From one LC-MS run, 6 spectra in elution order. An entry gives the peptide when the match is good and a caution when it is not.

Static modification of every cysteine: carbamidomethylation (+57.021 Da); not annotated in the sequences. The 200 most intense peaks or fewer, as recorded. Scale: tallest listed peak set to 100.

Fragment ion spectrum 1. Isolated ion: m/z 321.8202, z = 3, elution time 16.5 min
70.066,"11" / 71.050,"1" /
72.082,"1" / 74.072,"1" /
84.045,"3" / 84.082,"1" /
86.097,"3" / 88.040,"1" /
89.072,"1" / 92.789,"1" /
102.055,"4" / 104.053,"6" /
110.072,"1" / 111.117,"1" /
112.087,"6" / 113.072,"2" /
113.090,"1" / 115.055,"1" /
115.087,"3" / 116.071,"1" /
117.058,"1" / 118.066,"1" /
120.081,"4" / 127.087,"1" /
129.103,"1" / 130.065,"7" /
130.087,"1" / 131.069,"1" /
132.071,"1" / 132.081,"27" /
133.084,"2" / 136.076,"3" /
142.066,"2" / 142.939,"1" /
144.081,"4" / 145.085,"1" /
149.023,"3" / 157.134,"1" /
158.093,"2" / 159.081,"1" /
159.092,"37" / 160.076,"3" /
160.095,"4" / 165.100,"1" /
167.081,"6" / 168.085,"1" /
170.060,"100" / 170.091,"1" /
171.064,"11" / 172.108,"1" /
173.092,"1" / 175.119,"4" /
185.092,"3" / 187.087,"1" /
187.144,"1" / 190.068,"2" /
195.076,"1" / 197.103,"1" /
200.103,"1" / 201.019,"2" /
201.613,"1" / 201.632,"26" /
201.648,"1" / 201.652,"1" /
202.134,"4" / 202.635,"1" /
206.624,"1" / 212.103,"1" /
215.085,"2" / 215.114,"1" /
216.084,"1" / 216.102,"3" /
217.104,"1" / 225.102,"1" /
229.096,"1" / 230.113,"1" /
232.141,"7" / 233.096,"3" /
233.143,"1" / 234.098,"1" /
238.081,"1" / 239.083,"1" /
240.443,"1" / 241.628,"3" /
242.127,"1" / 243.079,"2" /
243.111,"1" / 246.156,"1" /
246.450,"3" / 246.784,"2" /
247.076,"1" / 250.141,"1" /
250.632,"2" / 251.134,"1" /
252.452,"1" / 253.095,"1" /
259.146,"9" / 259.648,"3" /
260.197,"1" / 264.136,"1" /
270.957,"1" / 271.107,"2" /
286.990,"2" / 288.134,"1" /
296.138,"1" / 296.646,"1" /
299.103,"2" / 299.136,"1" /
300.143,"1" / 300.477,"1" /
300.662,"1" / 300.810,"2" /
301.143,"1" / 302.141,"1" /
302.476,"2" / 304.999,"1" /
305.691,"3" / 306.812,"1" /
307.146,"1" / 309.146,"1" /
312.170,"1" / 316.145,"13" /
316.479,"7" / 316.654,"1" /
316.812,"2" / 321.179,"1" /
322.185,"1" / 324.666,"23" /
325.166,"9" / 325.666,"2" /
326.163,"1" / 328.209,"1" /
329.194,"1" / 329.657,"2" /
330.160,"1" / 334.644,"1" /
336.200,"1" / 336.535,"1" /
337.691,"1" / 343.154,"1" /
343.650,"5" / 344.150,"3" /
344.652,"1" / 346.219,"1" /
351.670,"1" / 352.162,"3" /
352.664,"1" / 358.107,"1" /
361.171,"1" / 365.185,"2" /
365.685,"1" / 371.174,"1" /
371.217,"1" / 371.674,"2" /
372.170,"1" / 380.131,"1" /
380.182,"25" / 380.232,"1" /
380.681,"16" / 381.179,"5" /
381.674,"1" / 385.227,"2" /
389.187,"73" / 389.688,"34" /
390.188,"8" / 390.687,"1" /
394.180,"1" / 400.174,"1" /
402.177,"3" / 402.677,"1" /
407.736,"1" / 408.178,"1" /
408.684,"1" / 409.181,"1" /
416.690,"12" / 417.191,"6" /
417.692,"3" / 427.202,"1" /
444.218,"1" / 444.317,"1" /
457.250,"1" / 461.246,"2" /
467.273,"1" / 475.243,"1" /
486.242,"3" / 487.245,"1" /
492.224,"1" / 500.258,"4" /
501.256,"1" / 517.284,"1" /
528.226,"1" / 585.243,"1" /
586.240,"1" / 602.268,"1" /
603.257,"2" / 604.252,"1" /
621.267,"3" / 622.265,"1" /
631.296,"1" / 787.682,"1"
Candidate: WEMDR[Methyl]GR
Confidence: 0.99
Annotated peaks:
175.12  y1
232.14  y2
201.63  y3^2
517.28  y4
259.15  y4^2
324.67  y5^2
389.19  y6^2
158.09  y1-NH3
215.11  y2-NH3
385.23  y3-NH3
500.26  y4-NH3
250.14  y4-H2O^2
250.63  y4-NH3^2
631.30  y5-NH3
380.18  y6-H2O^2
288.13  a2
316.15  p-NH3^3
247.08  int(MD)
417.19  int(MDR[Methyl])
84.05  E-H2O immonium
88.04  D immonium
102.06  E immonium
104.05  M immonium
112.09  R-NH3 immonium
159.09  W immonium
113.09  R-NH3 immonium 13C
160.10  W immonium 13C
202.13  y3^2 13C
202.64  y3^2 13C2
233.14  y2 13C
251.13  y4-NH3^2 13C
259.65  y4^2 13C
316.48  p-NH3^3 13C
316.81  p-NH3^3 13C2
325.17  y5^2 13C
325.67  y5^2 13C2
380.68  y6-H2O^2 13C
381.18  y6-H2O^2 13C2
389.69  y6^2 13C
390.19  y6^2 13C2
390.69  y6^2 13C3

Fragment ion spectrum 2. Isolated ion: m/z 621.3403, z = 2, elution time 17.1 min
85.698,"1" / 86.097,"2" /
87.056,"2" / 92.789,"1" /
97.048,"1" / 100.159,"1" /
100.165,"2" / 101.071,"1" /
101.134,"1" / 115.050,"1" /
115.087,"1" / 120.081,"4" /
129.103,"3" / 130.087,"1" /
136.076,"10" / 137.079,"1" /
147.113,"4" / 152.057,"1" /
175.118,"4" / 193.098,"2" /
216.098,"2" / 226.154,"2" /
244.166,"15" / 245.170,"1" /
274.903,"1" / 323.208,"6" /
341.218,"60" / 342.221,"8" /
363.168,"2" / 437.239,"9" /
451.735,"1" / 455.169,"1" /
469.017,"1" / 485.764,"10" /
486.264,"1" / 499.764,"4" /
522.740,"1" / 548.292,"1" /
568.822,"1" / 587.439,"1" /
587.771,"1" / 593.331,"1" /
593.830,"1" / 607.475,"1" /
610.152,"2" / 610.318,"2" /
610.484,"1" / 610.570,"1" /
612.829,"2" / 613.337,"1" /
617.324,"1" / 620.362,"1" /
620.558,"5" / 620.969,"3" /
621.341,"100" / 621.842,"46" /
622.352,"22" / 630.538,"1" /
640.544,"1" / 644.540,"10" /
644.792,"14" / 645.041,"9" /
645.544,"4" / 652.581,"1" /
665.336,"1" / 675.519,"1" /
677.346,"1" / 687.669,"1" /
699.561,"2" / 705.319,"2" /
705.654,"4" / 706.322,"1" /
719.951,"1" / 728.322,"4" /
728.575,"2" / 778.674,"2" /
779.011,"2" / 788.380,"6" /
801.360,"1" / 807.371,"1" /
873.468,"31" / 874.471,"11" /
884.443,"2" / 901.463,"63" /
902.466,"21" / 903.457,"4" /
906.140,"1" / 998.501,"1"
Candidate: GGFGAR[Methyl]GGGGLPPK
Confidence: 0.90
Annotated peaks:
147.11  y1
244.17  y2
341.22  y3
115.05  b2
788.38  b10
901.46  b11
499.76  b12^2
548.29  b13^2
129.10  y1-H2O
130.09  y1-NH3
226.15  y2-H2O
323.21  y3-H2O
884.44  b11-NH3
87.06  a2
873.47  a11
612.83  p-NH3^2
621.34  p^2
86.10  L/I immonium
120.08  F immonium
245.17  y2 13C
342.22  y3 13C
613.34  p-NH3^2 13C
621.84  p^2 13C
874.47  a11 13C
902.47  b11 13C

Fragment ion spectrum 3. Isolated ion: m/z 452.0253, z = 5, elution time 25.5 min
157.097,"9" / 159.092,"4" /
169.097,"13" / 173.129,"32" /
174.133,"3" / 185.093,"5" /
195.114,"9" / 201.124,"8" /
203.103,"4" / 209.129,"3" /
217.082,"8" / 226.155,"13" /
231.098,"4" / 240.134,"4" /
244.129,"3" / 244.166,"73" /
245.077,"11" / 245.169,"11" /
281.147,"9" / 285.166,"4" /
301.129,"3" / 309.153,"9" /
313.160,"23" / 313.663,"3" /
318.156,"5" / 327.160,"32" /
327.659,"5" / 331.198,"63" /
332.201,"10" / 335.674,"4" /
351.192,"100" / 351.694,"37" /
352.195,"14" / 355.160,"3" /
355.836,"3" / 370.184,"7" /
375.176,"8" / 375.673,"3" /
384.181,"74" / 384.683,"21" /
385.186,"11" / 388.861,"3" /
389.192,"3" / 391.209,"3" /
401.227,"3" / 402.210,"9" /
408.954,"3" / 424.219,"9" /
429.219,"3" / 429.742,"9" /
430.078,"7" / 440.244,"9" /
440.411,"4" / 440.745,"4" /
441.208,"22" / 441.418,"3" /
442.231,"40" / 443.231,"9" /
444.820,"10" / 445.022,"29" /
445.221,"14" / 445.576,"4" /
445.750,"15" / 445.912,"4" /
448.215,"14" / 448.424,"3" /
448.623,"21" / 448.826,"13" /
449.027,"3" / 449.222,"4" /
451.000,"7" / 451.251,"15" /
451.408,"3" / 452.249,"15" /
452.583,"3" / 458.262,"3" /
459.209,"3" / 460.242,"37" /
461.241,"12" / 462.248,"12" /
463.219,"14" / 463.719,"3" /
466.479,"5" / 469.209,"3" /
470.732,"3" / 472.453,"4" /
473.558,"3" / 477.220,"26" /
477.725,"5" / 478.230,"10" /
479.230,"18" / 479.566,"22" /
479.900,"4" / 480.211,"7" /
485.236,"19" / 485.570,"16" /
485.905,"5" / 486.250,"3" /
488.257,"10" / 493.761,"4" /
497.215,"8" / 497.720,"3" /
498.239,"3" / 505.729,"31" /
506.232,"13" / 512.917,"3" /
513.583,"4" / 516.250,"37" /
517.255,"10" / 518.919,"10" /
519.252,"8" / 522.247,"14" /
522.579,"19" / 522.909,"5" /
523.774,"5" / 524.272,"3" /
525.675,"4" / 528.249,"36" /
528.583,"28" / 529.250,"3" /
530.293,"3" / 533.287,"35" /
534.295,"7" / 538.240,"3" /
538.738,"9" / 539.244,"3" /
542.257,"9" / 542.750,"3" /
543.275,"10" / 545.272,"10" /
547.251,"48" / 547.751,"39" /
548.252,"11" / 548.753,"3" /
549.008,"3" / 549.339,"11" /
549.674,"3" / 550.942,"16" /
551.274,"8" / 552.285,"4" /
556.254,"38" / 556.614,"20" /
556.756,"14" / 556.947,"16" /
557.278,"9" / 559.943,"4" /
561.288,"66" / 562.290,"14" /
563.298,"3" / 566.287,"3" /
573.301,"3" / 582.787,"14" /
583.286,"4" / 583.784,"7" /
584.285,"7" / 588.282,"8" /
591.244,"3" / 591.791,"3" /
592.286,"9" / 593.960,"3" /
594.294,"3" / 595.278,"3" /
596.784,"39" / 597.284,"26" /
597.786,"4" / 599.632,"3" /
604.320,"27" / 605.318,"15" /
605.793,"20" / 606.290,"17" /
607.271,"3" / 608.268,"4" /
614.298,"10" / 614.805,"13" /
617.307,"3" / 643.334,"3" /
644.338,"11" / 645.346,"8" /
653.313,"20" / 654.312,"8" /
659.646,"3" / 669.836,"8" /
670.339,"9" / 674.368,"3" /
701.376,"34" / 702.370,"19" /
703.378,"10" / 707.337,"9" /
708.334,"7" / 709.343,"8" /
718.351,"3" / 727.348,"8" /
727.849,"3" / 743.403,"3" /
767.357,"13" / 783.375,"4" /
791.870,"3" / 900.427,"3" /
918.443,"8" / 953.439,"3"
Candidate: R[Methyl]GGSGSHNWGTVKDELTESPK
Confidence: 0.99
Annotated peaks:
244.17  y2
331.20  y3
460.24  y4
561.29  y5
281.15  y5^2
674.37  y6
402.21  y7^2
918.44  y8
523.77  y9^2
573.30  y10^2
285.17  b3
429.22  b5
516.25  b6
653.31  b7
327.16  b7^2
767.36  b8
384.18  b8^2
953.44  b9
477.22  b9^2
505.73  b10^2
556.25  b11^2
605.79  b12^2
669.84  b13^2
727.35  b14^2
485.24  b14^3
791.87  b15^2
528.25  b15^3
599.63  b17^3
226.16  y2-H2O
157.10  y3-H2O^2
442.23  y4-H2O
543.28  y5-H2O
900.43  y8-H2O
643.33  y12-H2O^2
498.24  b6-H2O
318.16  b7-H2O^2
375.18  b8-H2O^2
497.22  b10-NH3^2
547.25  b11-H2O^2
596.78  b12-H2O^2
718.35  b14-H2O^2
401.23  a5
488.26  a6
448.42  p-H2O^5
448.62  p-NH3^5
173.13  int(TV-CO)
185.09  int(SP)
201.12  int(TV)
203.10  int(TE-CO)
217.08  int(ES)
231.10  int(TE)
244.13  int(KD)
245.08  int(DE)
301.13  int(NW)
459.21  int(DELT)
159.09  W immonium
174.13  int(TV-CO) 13C
245.17  y2 13C
327.66  b7^2 13C
332.20  y3 13C
384.68  b8^2 13C
385.19  b8^2 13C2
443.23  y4-H2O 13C
448.83  p-NH3^5 13C
449.03  p-NH3^5 13C2
461.24  y4 13C
477.73  b9^2 13C
485.57  b14^3 13C
485.91  b14^3 13C2
497.72  b10-NH3^2 13C
506.23  b10^2 13C
517.26  b6 13C
524.27  y9^2 13C
528.58  b15^3 13C
547.75  b11-H2O^2 13C
548.25  b11-H2O^2 13C2
548.75  b11-H2O^2 13C3
556.76  b11^2 13C
562.29  y5 13C
563.30  y5 13C2
597.28  b12-H2O^2 13C
597.79  b12-H2O^2 13C2
606.29  b12^2 13C
654.31  b7 13C
670.34  b13^2 13C
727.85  b14^2 13C
Probably mixed in: KFGDPVVQSDMK (3+), giving y4 480.21, b5 545.27, y5 608.27, b6 644.34, y6 707.34, b7 743.40

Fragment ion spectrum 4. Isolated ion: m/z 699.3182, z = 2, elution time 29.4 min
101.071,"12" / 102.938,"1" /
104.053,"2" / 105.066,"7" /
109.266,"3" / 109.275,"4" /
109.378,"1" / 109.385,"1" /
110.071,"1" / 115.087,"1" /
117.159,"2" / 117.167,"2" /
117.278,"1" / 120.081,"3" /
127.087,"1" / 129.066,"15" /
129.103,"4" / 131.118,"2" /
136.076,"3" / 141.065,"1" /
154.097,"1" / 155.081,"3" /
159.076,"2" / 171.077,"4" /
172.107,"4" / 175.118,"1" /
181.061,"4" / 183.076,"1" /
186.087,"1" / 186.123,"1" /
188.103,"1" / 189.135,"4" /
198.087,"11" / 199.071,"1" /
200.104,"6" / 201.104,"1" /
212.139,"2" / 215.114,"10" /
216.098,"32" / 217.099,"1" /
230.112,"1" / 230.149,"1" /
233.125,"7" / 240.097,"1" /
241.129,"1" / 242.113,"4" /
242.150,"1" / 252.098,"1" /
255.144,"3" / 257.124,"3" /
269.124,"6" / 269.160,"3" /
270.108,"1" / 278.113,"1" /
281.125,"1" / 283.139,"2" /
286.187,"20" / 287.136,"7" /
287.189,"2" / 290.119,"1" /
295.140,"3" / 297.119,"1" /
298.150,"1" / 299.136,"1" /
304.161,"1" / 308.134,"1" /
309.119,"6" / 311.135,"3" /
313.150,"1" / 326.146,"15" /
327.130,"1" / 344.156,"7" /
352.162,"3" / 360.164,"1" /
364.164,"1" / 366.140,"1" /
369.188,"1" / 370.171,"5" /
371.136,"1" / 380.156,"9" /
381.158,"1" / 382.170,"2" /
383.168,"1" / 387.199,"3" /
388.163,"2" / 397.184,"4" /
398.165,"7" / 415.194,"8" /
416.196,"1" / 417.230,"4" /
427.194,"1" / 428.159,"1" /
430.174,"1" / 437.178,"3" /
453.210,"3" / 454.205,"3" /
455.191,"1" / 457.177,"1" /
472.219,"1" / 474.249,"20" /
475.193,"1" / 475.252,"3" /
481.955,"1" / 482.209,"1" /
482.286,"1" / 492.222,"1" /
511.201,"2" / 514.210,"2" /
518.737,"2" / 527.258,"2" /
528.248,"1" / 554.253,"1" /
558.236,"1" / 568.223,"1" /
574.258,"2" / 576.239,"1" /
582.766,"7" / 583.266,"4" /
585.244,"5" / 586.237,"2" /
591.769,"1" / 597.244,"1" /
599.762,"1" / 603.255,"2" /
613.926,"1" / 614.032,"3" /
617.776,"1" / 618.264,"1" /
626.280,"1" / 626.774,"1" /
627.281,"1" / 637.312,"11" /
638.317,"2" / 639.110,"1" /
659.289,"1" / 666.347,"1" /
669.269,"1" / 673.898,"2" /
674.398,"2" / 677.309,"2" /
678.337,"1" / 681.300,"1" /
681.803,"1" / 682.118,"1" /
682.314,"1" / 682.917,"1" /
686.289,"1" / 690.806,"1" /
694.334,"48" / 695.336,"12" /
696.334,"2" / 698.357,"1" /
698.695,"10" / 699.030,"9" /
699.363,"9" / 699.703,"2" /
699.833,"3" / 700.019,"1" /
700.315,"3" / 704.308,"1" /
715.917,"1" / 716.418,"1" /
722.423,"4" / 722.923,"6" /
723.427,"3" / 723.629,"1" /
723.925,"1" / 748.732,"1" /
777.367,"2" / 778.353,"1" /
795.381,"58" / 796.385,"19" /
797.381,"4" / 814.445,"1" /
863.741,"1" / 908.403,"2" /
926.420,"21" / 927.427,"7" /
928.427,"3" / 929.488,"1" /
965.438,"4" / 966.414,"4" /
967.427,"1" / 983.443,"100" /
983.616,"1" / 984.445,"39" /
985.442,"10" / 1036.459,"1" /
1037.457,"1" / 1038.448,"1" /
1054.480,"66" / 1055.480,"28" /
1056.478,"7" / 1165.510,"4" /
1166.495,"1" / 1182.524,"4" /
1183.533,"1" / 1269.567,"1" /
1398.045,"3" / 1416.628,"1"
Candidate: GASQAGMTGYGMPR[Methyl]
Confidence: 0.99
Annotated peaks:
189.14  y1
286.19  y2
417.23  y3
474.25  y4
637.31  y5
694.33  y6
795.38  y7
926.42  y8
983.44  y9
492.22  y9^2
1054.48  y10
591.77  y11^2
1269.57  y12
129.07  b2
216.10  b3
344.16  b4
415.19  b5
472.22  b6
603.26  b7
704.31  b8
172.11  y1-NH3
269.16  y2-NH3
677.31  y6-NH3
777.37  y7-H2O
778.35  y7-NH3
908.40  y8-H2O
965.44  y9-H2O
966.41  y9-NH3
1037.46  y10-NH3
518.74  y10-H2O^2
1165.51  y11-NH3
582.77  y11-H2O^2
626.28  y12-H2O^2
626.77  y12-NH3^2
198.09  b3-H2O
326.15  b4-H2O
327.13  b4-NH3
397.18  b5-H2O
398.17  b5-NH3
454.21  b6-H2O
455.19  b6-NH3
585.24  b7-H2O
686.29  b8-H2O
101.07  a2
188.10  a3
387.20  a5
690.81  p-NH3^2
141.07  int(AS-H2O)
159.08  int(AS)
200.10  int(QA)
257.12  int(QAG)
269.12  int(ASQ-H2O)
278.11  int(GYG)
287.14  int(ASQ)
290.12  int(GMT)
388.16  int(QAGM)
104.05  M immonium
136.08  Y immonium
217.10  b3 13C
287.19  y2 13C
416.20  b5 13C
475.25  y4 13C
583.27  y11-H2O^2 13C
627.28  y12-NH3^2 13C
638.32  y5 13C
695.34  y6 13C
696.33  y6 13C2
796.39  y7 13C
797.38  y7 13C2
927.43  y8 13C
928.43  y8 13C2
984.45  y9 13C
985.44  y9 13C2
1055.48  y10 13C
1056.48  y10 13C2

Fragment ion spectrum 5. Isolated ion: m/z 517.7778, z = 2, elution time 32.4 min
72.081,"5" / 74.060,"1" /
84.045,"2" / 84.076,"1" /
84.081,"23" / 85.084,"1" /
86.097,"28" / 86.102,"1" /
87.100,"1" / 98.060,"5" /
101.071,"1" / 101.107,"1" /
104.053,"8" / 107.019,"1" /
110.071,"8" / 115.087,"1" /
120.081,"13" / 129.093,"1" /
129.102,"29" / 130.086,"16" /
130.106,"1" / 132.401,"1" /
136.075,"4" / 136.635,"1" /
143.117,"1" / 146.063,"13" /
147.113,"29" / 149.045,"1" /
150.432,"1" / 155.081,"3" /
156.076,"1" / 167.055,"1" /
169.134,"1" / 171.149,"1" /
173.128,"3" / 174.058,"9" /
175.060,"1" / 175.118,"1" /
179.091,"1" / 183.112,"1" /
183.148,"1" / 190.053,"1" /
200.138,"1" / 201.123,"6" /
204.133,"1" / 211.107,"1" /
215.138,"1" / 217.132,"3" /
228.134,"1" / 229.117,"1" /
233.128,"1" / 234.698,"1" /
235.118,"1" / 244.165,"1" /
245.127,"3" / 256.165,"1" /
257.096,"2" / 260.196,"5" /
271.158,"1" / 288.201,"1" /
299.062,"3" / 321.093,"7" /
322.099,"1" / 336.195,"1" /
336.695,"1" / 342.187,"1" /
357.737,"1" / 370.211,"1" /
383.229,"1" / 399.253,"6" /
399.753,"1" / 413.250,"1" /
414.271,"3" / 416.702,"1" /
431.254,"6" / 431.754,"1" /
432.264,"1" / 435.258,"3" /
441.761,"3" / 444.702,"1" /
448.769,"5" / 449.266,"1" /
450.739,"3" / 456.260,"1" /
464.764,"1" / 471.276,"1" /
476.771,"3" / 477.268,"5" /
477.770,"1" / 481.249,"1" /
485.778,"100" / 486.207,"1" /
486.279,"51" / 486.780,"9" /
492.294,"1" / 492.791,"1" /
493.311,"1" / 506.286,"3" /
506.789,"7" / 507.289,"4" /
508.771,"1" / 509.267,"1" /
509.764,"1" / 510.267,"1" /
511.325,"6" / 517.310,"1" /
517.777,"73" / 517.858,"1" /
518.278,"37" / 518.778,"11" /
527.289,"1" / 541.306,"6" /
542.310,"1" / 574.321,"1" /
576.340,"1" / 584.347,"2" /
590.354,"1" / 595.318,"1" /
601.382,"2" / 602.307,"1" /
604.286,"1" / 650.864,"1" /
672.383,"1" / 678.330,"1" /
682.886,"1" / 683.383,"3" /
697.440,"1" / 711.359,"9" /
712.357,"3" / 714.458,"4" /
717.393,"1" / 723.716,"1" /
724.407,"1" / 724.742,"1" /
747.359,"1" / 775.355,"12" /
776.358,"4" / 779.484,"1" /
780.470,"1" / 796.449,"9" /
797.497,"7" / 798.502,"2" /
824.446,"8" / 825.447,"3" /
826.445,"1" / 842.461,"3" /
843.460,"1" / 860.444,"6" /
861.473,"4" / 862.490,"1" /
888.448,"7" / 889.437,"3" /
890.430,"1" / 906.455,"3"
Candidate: [Acetyl]-MM[Oxidation]LR[Methyl]GNLK
Confidence: 0.55
Competing matches: [Acetyl]-M[Oxidation]MLR[Methyl]GNLK, probability 0.45
Localization is not certain.
Annotated peaks (best match):
147.11  y1
260.20  y2
431.25  y4
601.38  y5
714.46  y6
357.74  y6^2
174.06  b1
321.09  b2
604.29  b4
775.36  b6
888.45  b7
129.10  y1-H2O
130.09  y1-NH3
413.25  y4-H2O
584.35  y5-NH3
697.44  y6-NH3
797.50  y7-CH4SO
257.10  b2-CH4SO
711.36  b6-CH4SO
824.45  b7-CH4SO
146.06  a1
747.36  a6
860.44  a7
485.78  p-CH4SO^2
508.77  p-H2O^2
509.27  p-NH3^2
517.78  p^2
342.19  int(R[Methyl]GN)
84.08  K-NH3 immonium
86.10  L/I immonium
101.11  K immonium
104.05  M immonium
85.08  K-NH3 immonium 13C
87.10  L/I immonium 13C
130.11  y1-H2O 13C
175.06  b1 13C
322.10  b2 13C
486.28  p-CH4SO^2 13C
486.78  p-CH4SO^2 13C2
509.76  p-NH3^2 13C
510.27  p-NH3^2 13C2
518.28  p^2 13C
518.78  p^2 13C2
712.36  b6-CH4SO 13C
776.36  b6 13C
798.50  y7-CH4SO 13C
825.45  b7-CH4SO 13C
826.45  b7-CH4SO 13C2

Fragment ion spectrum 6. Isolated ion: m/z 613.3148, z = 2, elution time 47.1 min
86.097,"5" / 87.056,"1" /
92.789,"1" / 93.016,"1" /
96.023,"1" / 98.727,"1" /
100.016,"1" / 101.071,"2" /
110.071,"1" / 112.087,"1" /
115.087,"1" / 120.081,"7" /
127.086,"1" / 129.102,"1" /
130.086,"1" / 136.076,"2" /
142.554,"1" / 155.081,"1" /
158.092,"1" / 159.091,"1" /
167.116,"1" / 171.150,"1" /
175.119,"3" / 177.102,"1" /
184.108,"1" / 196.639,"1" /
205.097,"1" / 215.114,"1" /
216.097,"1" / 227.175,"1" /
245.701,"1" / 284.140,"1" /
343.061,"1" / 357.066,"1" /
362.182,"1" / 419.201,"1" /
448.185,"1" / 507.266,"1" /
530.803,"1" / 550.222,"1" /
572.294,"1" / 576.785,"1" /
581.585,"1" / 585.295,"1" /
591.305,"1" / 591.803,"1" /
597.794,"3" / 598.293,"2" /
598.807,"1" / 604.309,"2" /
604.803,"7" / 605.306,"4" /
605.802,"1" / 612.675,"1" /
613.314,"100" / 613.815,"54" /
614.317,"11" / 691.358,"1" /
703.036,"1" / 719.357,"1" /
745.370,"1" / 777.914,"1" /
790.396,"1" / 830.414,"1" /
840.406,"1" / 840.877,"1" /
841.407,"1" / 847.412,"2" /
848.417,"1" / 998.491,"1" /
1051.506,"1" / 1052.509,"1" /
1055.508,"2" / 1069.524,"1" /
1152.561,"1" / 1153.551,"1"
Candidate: R[Methyl]GGTWFAGFGR
Confidence: 0.99
Annotated peaks:
175.12  y1
507.27  y5
840.41  y7
998.49  y9
1055.51  y10
572.29  b5
719.36  b6
790.40  b7
847.41  b8
1051.51  b10
158.09  y1-NH3
215.11  y2-NH3
362.18  y3-NH3
419.20  y4-NH3
604.31  p-H2O^2
604.80  p-NH3^2
613.31  p^2
177.10  int(GF-CO)
205.10  int(GF)
216.10  int(GGT)
112.09  R-NH3 immonium
120.08  F immonium
159.09  W immonium
605.31  p-NH3^2 13C
613.82  p^2 13C
614.32  p^2 13C2
841.41  y7 13C
848.42  b8 13C
1052.51  b10 13C

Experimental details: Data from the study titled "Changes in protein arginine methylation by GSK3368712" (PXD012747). Species sampled: Homo sapiens. The study asks how inhibiting Type I protein arginine methyltransferases with GSK3368712 changes arginine methylation in cancer cell lines. Cells were treated with DMSO, GSK3368712, the PRMT5 inhibitor GSK3203591 or both for 4 days. Methylated peptides were enriched with antibodies against monomethyl, asymmetric dimethyl and symmetric dimethyl arginine. Enzyme used for proteolysis: trypsin. Ions fragmented via HCD.